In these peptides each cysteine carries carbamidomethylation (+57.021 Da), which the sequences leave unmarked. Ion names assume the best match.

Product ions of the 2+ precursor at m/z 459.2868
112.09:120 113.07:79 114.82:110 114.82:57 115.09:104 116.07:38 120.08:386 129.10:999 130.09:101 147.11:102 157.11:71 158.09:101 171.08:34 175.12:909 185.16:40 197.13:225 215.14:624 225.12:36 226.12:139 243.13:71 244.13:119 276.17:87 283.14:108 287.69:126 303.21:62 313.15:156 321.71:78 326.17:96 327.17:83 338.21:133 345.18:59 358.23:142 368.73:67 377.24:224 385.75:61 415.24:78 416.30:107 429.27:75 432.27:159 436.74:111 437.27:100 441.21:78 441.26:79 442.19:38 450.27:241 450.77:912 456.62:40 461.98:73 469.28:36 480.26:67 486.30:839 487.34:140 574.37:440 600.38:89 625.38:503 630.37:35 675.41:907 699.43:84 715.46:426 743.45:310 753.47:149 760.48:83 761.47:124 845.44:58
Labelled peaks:
| m/z | ion |
|---|---|
| 175.12 | y1 |
| 486.30 | y4 |
| 321.71 | y5^2+ |
| 385.75 | y6^2+ |
| 276.17 | b2 |
| 432.27 | b3 |
| 630.37 | b5 |
| 743.45 | b6 |
| 157.11 | y1-H2O |
| 158.09 | y1-NH3 |
| 469.28 | y4-NH3 |
| 625.38 | y5-NH3 |
| 753.47 | y6-NH3 |
| 377.24 | y6-NH3^2+ |
| 415.24 | b3-NH3 |
| 715.46 | a6 |
| 450.77 | precursor-NH3^2+ |
| 112.09 | imm. R-NH3 |
| 120.08 | imm. F |
Ranking:
1. FKRPTLR (confidence 0.99)
PTMs: none
Chemical formula: C42H72N14O9
Calculated monoisotopic mass: 916.5607 Da
Mass error: -1.8 ppm
Share of listed intensity explained: 44%
Backbone bonds with an ion: 5 of 6
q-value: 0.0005
Protein match: Troponin I, cardiac muscle (TNNI3, P19429)
Residues: 139-145
Species: Homo sapiens

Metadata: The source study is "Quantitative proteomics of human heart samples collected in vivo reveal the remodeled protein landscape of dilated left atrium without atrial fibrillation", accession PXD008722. Origin (species): Homo sapiens. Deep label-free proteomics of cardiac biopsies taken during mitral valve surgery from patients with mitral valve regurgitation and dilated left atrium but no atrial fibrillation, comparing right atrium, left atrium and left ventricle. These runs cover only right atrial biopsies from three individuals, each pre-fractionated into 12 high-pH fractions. The sample: material: right atrium biopsy; clinical group: mitral valve regurgitation; fraction: 3. enzyme=trypsin. Acquired on Q Exactive with HCD.